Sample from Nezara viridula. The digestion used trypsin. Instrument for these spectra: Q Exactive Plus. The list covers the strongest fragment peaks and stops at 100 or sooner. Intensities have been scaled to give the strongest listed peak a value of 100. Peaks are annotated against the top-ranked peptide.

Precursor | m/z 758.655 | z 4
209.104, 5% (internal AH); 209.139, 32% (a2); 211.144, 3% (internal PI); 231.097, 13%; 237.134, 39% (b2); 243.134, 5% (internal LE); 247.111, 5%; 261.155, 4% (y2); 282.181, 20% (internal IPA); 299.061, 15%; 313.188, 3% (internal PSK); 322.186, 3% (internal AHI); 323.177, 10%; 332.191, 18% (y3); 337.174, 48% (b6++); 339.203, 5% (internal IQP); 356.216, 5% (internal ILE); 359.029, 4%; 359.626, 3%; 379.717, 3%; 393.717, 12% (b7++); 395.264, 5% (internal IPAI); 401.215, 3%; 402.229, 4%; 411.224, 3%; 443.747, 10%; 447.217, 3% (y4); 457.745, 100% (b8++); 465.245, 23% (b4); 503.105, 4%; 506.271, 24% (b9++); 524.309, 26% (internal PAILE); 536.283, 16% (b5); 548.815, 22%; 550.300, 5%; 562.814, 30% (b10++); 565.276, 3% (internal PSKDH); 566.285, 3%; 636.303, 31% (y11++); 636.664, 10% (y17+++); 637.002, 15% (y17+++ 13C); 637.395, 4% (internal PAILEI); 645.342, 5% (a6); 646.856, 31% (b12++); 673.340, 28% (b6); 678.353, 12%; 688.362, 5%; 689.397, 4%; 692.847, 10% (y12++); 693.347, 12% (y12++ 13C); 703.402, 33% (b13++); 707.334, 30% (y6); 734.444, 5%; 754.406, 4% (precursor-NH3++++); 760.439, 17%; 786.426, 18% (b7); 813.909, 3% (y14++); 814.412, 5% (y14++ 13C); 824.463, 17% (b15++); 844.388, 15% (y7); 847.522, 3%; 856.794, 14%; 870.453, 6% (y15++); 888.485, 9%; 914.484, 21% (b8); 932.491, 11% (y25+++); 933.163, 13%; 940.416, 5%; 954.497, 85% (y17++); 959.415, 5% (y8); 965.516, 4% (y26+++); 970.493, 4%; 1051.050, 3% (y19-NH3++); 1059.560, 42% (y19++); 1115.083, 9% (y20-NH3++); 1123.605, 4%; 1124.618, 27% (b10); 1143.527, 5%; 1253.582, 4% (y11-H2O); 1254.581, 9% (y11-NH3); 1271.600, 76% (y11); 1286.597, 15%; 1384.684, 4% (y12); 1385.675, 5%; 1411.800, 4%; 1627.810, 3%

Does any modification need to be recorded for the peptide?
No, none to report.

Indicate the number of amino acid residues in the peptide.
27 residues long.

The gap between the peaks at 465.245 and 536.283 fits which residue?
The step is 71.038; alanine (A) has residue mass 71.037 and matches it.

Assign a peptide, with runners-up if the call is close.
1) HVIDAHIQPIPAILEIPSKDHPYDANK | almost certain

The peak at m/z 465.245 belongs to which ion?
At m/z 465.245: b4, corresponding to the first 4 residues (HVID), charge 1+.